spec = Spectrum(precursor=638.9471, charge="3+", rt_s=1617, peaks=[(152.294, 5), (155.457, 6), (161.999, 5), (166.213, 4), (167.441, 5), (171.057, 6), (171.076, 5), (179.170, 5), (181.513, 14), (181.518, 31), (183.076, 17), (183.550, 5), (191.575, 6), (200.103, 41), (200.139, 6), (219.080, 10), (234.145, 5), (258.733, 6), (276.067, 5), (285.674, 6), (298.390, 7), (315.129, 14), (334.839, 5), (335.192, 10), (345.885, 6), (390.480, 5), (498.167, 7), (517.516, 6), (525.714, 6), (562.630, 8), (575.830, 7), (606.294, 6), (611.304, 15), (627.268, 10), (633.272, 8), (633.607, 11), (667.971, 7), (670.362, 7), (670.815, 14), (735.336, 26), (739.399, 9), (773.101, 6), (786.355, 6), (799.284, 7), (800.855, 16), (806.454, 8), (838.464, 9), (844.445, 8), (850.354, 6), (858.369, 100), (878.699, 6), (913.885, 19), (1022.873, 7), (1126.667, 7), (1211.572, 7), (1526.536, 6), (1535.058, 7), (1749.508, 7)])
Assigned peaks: {"183.08": "b2-NH3", "200.10": "b2", "234.15": "y2", "315.13": "b3", "335.19": "y3", "606.29": "y10^2+", "611.30": "y5", "633.27": "parent-NH3^3+", "633.61": "parent-NH3^3+ isotope", "670.82": "y11^2+", "735.34": "y12^2+", "739.40": "y6", "800.86": "y13^2+", "838.46": "y7", "858.37": "y14^2+", "913.89": "y15-NH3^2+", "1211.57": "y10"}
Candidate: AQDMEEDEEVKFETSK (confidence 99%)
Modified residues: none
Elemental formula: C79H123N19O34S
Calculated mass: 1913.8201 Da
Error: -0.3 ppm
Matched intensity: 53%
From protein: RNA helicase (CHLRE_03g199647v5, A0A2K3DZM1)
Taxon: Chlamydomonas reinhardtii

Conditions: The material is from Chlamydomonas reinhardtii. Sample conditions: strain: CC-4422 (dhc1b-3, mt+); genotype: dhc1b-3 temperature-sensitive dynein-2 heavy chain mutant; material: cilia; treatment: 34 °C for 10 hours, in situ DSSO cross-linking; medium: Tris-acetate-phosphate (TAP); extract: DSSO cross-linked peptides, size exclusion chromatography fraction; fraction: SEC C4. Peptides were produced with trypsin as the protease. The experiment used Orbitrap Eclipse as its mass spectrometer.